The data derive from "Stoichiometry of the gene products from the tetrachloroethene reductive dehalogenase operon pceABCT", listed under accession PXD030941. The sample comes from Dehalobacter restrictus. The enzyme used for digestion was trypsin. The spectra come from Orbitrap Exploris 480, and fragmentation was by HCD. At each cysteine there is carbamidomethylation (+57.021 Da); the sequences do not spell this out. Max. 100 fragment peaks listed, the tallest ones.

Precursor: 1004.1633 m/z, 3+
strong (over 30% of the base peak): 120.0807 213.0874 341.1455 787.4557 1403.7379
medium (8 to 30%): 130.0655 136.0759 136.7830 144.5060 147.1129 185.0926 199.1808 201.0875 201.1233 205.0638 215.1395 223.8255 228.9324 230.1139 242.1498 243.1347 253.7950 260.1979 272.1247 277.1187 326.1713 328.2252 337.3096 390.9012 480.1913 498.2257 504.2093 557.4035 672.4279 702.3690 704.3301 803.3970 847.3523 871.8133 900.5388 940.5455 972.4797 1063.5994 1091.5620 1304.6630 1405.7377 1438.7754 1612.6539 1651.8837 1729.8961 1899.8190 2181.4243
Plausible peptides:
#1 EAAFEGVVGM(+15.99)FQPDIPDQYIDDIAILK - 90%
PTMs: oxidation on M10
Molecular formula: C137H208N30O44S
Calculated monoisotopic mass: 3009.4681 Da
Explained intensity: 49%
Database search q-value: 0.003
Source protein: Elongation factor G (GQ588_08695, A0A857DHC2)
Residues: 169-195
Precursor neutral mass: 3009.468 Da
Assignments:
imm F: 120.0807
imm Y: 136.0759
y1+: 147.1129
b2+: 201.0875
y2+: 260.1979
b3+: 272.1247
int(PDI): 326.1713
int(QPD): 341.1455
int(GM(+15.99)FQ): 480.1913
int(PDQY): 504.2093
y5+: 557.4035
y6+: 672.4279
y12++: 702.3690
b7+: 704.3301
y7+: 787.4557
b8+: 803.3970
y8+: 900.5388
y9+: 1063.5994
y12+: 1403.7379